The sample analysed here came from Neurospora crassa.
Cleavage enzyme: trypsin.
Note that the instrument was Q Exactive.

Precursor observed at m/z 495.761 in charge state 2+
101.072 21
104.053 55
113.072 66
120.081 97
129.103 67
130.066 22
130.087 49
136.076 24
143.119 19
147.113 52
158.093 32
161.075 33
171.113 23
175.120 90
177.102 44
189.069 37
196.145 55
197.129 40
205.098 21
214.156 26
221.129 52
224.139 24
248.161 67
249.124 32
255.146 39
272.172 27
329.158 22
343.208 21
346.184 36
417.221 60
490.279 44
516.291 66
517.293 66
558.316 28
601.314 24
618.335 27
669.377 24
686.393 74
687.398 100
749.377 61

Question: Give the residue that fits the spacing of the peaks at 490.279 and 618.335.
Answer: Observed difference: 128.056. Matching residue: glutamine (Q). Residue mass: 128.059.

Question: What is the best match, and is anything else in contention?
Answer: QLMQFAPR
P(correct): 0.99

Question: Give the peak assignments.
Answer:
101.072: a1
104.053: Imm-M
120.081: Imm-F
158.093: y1-NH3
175.120: y1
214.156: a2
224.139: b2-H2O
255.146: y2-NH3
272.172: y2
343.208: y3
490.279: y4
601.314: y5-NH3
618.335: y5
749.377: y6

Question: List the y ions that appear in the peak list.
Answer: y1, y2, y3, y4, y5 and y6.